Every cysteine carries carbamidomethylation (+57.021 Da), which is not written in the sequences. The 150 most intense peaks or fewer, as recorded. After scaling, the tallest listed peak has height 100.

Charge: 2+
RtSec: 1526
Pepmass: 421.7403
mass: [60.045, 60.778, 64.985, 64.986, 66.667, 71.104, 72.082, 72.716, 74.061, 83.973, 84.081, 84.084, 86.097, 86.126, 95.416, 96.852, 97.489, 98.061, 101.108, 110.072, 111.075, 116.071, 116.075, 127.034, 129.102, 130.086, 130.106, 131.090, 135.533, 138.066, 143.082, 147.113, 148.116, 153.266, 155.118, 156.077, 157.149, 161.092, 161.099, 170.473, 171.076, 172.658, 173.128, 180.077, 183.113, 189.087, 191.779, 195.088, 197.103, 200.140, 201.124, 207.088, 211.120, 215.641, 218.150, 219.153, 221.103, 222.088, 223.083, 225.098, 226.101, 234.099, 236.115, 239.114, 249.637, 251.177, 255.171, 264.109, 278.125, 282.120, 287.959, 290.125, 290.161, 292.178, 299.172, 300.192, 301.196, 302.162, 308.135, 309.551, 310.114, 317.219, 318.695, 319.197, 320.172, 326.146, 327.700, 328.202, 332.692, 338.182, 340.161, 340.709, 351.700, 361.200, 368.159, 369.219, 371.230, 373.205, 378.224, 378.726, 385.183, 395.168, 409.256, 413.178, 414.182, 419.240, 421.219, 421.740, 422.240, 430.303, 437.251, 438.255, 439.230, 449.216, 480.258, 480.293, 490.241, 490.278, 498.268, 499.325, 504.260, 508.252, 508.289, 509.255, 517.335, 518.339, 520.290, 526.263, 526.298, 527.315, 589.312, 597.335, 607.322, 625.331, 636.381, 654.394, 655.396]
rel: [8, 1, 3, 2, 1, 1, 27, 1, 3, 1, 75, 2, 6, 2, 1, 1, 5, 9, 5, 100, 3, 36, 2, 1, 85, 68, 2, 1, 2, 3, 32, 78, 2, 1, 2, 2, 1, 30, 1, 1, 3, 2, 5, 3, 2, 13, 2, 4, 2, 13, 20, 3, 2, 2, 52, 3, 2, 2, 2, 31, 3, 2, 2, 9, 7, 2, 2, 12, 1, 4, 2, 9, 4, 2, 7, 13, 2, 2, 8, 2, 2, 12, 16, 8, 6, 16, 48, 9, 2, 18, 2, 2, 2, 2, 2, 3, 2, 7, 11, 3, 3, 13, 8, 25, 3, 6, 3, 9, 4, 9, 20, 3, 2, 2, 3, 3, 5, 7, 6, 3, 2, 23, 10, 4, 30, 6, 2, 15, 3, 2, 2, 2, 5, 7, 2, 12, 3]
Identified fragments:
- 147.11: y1
- 218.15: y2
- 317.22: y3
- 430.30: y4
- 517.34: y5
- 654.39: y6
- 327.70: y6(2+)
- 378.22: y7(2+)
- 189.09: b2
- 326.15: b3
- 413.18: b4
- 526.26: b5
- 625.33: b6
- 129.10: y1-H2O
- 130.09: y1-NH3
- 200.14: y2-H2O
- 201.12: y2-NH3
- 300.19: y3-NH3
- 499.33: y5-H2O
- 636.38: y6-H2O
- 318.70: y6-H2O(2+)
- 369.22: y7-H2O(2+)
- 171.08: b2-H2O
- 308.14: b3-H2O
- 395.17: b4-H2O
- 508.25: b5-H2O
- 607.32: b6-H2O
- 60.05: a1
- 161.09: a2
- 385.18: a4
- 498.27: a5
- 597.34: a6
- 421.74: precursor(2+)
- 197.10: internal HS-CO
- 207.09: internal HS-H2O
- 211.12: internal TH-CO
- 221.10: internal TH-H2O
- 225.10: internal HS
- 239.11: internal TH
- 320.17: internal HSL-H2O
- 338.18: internal HSL
- 371.23: internal SLVA
- 437.25: internal HSLV
- 439.23: internal THSL
- 72.08: V immonium
- 74.06: T immonium
- 84.08: K-NH3 immonium
- 86.10: L/I immonium
- 101.11: K immonium
- 110.07: H immonium
- 111.08: H immonium iso1
- 130.11: y1-H2O iso1
- 131.09: y1-NH3 iso1
- 148.12: y1 iso1
- 219.15: y2 iso1
- 226.10: internal HS iso1
- 301.20: y3-NH3 iso1
- 319.20: y6-H2O(2+) iso1
- 328.20: y6(2+) iso1
- 378.73: y7(2+) iso1
- 414.18: b4 iso1
- 422.24: precursor(2+) iso1
- 438.26: internal HSLV iso1
- 509.26: b5-H2O iso1
- 518.34: y5 iso1
- 655.40: y6 iso1
First choice: STHSLVAK (99%)
Formula: C36H63N11O12
Bonds covered: 7 of 7
Precursor neutral mass: 841.466 Da
Residues the ladder does not order: none

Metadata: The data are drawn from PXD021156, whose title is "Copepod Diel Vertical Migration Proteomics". The sample: organism: Pleuromamma xiphias; material: whole body (single copepod); setting: open ocean, subtropical Atlantic, plankton tow. Digestion of the proteins employed trypsin. Data were collected with HCD fragmentation on Q Exactive.